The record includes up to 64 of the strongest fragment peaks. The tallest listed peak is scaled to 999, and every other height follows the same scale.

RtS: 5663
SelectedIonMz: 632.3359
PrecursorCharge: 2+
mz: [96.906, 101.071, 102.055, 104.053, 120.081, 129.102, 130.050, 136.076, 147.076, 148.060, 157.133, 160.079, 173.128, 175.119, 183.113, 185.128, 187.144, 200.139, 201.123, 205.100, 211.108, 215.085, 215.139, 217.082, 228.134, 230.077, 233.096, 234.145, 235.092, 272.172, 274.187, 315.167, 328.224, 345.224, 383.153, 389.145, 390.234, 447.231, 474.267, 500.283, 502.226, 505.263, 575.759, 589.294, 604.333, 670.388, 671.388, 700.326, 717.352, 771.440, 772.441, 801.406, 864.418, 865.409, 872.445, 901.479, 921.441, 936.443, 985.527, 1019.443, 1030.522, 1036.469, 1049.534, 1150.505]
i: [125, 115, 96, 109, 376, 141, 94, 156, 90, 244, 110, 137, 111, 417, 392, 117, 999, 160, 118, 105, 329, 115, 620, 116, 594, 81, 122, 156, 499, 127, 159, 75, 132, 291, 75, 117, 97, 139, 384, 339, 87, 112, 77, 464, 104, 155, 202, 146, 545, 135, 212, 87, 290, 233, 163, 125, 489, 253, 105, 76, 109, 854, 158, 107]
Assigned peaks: imm. M 104.053; y1-H2O 129.102; a2 187.144; b2 215.139; y2 234.145; b3 328.224; y4 390.234; y5 505.263; y6 604.333; y8-CH4SO 801.406; y8 865.409; y9-CH4SO 872.445; y9 936.443; y10-CH4SO 985.527; b10 1030.522; y10 1049.534
Candidates: {"TLLANM[+15.9949]VDGVSK": "confident, 99%"}
Calculated monoisotopic mass: 1262.6540 Da | Precursor mass error: +2.5 ppm | Cleavages seen: 7 of 11 | Observed mass: 1262.657 Da | Residues whose order the peaks leave open: T1-L2, N5-M6, G9-V10, S11-K12

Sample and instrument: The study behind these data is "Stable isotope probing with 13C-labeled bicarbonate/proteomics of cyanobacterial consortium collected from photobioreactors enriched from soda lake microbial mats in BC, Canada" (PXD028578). Species sampled: Phormidium sp. OSCR. Experimental condition: material: cell pellet; treatment: 13C-bicarbonate (2% 13C); setting: stirred photobioreactor, 16:8 h light:dark. Digestion was done with trypsin. Instrument = Q Exactive; fragmentation = HCD.